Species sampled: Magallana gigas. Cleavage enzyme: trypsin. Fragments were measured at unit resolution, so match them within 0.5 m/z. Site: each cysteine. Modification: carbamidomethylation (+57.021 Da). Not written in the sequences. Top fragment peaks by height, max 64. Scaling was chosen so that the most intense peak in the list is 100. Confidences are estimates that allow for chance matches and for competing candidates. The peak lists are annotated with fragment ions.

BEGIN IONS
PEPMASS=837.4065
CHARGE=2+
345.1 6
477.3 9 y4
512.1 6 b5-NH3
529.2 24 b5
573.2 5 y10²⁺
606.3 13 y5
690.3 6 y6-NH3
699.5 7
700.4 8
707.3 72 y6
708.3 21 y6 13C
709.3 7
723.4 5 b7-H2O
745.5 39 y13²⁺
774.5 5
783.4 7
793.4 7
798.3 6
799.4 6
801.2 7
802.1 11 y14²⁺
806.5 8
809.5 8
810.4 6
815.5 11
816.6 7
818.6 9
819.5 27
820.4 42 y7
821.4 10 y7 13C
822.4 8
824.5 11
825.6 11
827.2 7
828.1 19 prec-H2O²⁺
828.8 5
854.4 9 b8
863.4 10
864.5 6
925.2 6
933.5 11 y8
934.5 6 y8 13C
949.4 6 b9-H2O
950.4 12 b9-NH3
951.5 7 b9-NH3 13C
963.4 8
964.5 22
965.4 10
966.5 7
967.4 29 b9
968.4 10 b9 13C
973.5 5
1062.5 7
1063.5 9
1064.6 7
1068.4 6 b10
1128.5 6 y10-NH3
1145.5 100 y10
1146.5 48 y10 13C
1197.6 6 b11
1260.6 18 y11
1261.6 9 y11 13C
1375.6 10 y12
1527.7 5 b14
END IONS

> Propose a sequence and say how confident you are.
ALNDDPDLITEQAMK
Confidence: very high
Other possibilities: none

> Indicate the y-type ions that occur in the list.
y4, y5, y6, y7, y8, y10, y11, y12, y13 and y14.

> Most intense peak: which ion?
m/z: 1145.5 | Ion: y10 | Description: the last 10 residues (PDLITEQAMK), charge 1+

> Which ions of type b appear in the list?
b5, b8, b9, b10, b11 and b14.

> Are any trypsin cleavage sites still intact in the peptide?
No.